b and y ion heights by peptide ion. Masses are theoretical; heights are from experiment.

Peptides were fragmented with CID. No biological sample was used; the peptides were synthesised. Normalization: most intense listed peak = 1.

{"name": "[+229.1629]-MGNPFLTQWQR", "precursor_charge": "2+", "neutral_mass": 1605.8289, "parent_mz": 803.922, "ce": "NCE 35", "peakList": [[303.178, 0.020, "y2"], [361.211, 0.210, "b1"], [418.232, 0.190, "b2"], [489.257, 0.090, "y3"], [532.275, 0.810, "b3"], [617.315, 0.110, "y4"], [629.328, 0.060, "b4"], [718.363, 0.280, "y5"], [776.396, 0.290, "b5"], [831.447, 0.140, "y6"], [889.480, 0.380, "b6"], [978.516, 0.070, "y7"], [990.528, 0.220, "b7"], [1075.568, 1.000, "y8"], [1118.587, 0.260, "b8"], [1189.611, 0.150, "y9"], [1246.633, 0.450, "y10"], [1304.666, 0.120, "b9"], [1432.724, 0.240, "b10"]]}

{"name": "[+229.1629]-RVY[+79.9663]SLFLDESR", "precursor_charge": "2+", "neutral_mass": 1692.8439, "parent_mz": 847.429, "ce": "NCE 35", "peakList": [[262.151, 0.200, "y2"], [386.271, 0.080, "b1"], [391.194, 0.560, "y3"], [464.746, 0.030, "b5(2+)"], [485.340, 0.030, "b2"], [506.221, 0.100, "y4"], [538.281, 0.060, "b6(2+)"], [594.823, 0.020, "b7(2+)"], [605.263, 0.020, "y9(2+)"], [619.305, 0.150, "y5"], [652.336, 0.210, "b8(2+)"], [716.857, 0.090, "b9(2+)"], [728.369, 0.040, "b3"], [760.373, 0.200, "b10(2+)"], [766.373, 0.140, "y6"], [815.401, 0.460, "b4"], [879.457, 0.070, "y7"], [928.485, 0.100, "b5"], [966.489, 0.080, "y8"], [1075.554, 0.140, "b6"], [1188.638, 0.170, "b7"], [1209.519, 0.050, "y9"], [1303.665, 1.000, "b8"], [1308.587, 0.160, "y10"], [1432.708, 0.220, "b9"], [1519.740, 0.060, "b10"]]}

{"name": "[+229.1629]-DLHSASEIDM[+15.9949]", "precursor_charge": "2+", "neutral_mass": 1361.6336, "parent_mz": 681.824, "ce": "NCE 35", "peakList": [[281.080, 0.120, "y2"], [345.197, 0.050, "b1"], [377.208, 0.030, "b5(2+)"], [394.164, 0.060, "y3"], [420.724, 0.040, "b6(2+)"], [458.281, 0.030, "b2"], [485.246, 0.390, "b7(2+)"], [523.207, 0.010, "y4"], [541.788, 0.240, "b8(2+)"], [595.340, 0.130, "b3"], [599.301, 1.000, "b9(2+)"], [610.239, 0.050, "y5"], [753.409, 0.110, "b5"], [768.308, 0.050, "y7"], [840.441, 0.060, "b6"], [905.367, 0.010, "y8"], [969.484, 0.170, "b7"], [1018.451, 0.030, "y9"], [1082.568, 0.240, "b8"], [1197.595, 0.040, "b9"]]}

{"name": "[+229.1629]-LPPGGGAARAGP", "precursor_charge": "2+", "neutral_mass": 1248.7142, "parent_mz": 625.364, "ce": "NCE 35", "peakList": [[343.254, 0.400, "b1"], [405.714, 0.120, "y10(2+)"], [440.307, 0.020, "b2"], [454.241, 0.640, "y11(2+)"], [503.803, 0.050, "b9(2+)"], [539.322, 0.020, "b10(2+)"], [567.833, 0.040, "b11(2+)"], [594.381, 0.030, "b4"], [599.326, 0.010, "y7"], [656.347, 0.020, "y8"], [713.369, 0.090, "y9"], [779.461, 0.010, "b7"], [810.422, 0.090, "y10"], [907.474, 1.000, "y11"]]}